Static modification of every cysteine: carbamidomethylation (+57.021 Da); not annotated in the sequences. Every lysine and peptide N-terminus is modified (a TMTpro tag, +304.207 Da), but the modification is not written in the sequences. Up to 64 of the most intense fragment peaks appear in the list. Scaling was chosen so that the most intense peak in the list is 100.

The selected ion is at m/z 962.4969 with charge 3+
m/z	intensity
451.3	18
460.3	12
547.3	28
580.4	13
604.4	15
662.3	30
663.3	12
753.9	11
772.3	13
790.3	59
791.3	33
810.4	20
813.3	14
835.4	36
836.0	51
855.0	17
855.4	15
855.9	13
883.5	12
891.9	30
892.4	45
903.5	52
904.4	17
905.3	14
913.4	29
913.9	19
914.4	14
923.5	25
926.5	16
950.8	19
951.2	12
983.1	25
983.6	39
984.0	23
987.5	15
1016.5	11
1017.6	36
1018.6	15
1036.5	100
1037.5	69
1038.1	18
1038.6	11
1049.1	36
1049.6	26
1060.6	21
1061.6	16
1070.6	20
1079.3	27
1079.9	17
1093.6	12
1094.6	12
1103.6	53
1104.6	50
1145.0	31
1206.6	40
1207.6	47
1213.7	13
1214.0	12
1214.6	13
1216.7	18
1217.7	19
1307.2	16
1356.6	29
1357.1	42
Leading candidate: N[Deamidated]DFQLIGIQDGYLSLLQDSGEVR
Probability correct: 90%
Not ruled out: NDFQ[Deamidated]LIGIQDGYLSLLQDSGEVR, probability 10%
Mods: deamidation on N1
Chemical formula: C121[13C]7H202N30[15N]2O43
Theoretical neutral mass: 2884.4779 Da
Error: -3.1 ppm
Bond coverage: 14 of 22
From protein: Eukaryotic translation initiation factor 5A-1 (EIF5A, P63241)
Residues: 87-109
Taxon: Homo sapiens
Observed mass: 2884.469 Da
Order taken from the database: N1-Q4, Q9-G11, G20-R23
Annotated peaks for the first candidate: b6 at 1036.5, b6 iso1 at 1037.5, y7 at 790.3, y10 at 1103.6, y8 at 903.5, b13^2+ at 892.4, b8 at 1206.6, b12^2+ at 835.4, b16^2+ at 1049.1, y7 iso1 at 791.3, y6 at 662.3, y5 at 547.3, b5 at 923.5, b15-H2O^2+ at 983.1, b4 at 810.4, y11 at 1216.7, y8 iso1 at 904.4, b14-H2O^2+ at 926.5, b19^2+ at 1213.7, y4 at 460.3, y6 iso1 at 663.3, b7 at 1093.6, y9 at 1016.5, b11^2+ at 753.9

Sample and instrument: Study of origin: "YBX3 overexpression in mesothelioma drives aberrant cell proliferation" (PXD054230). Organism(s): Homo sapiens. Recorded for this sample: material: cultured cells; mixed conditions: mesothelioma patient-derived cell lines 7T, 8T, 13T and healthy primary control cells. Proteolysis was carried out with trypsin. MS2 spectra: CID, acquired on Orbitrap Fusion Lumos. Fragment m/z values are accurate only to about 0.5.